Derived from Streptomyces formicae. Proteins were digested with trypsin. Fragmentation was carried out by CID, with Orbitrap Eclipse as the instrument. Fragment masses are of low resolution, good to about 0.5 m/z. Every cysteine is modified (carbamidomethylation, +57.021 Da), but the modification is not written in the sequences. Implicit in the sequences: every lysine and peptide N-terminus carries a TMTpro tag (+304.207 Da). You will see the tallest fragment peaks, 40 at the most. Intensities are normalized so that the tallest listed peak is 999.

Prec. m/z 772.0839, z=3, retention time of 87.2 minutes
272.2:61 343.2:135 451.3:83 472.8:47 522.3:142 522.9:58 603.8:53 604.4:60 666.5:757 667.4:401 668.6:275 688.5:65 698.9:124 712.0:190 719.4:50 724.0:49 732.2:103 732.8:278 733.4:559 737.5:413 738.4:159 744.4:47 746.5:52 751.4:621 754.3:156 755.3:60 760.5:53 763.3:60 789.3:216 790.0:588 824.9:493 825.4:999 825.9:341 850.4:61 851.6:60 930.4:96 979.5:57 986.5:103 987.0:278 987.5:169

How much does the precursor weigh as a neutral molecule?
Evaluating 3 × (m/z − 1.00728) gives 2313.230 Da.

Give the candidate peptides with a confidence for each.
HSSAQEVYEELAPLLPAR (confidence 0.99)

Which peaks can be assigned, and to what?
343.2: y3
472.8: b6^2+
522.3: b7^2+
603.8: b8^2+
666.5: y6
667.4: y6 isotope
719.4: y7-18
724.0: b10-18^2+
732.8: b10^2+
737.5: y7
738.4: y7 isotope
789.3: b11^2+
825.4: b12^2+
930.4: b14^2+
979.5: y9
987.0: b15^2+

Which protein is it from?
non-specific serine/threonine protein kinase (KY5_3300c, A0A291Q9T1), residues 267 to 284.

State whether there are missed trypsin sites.
Count: 0.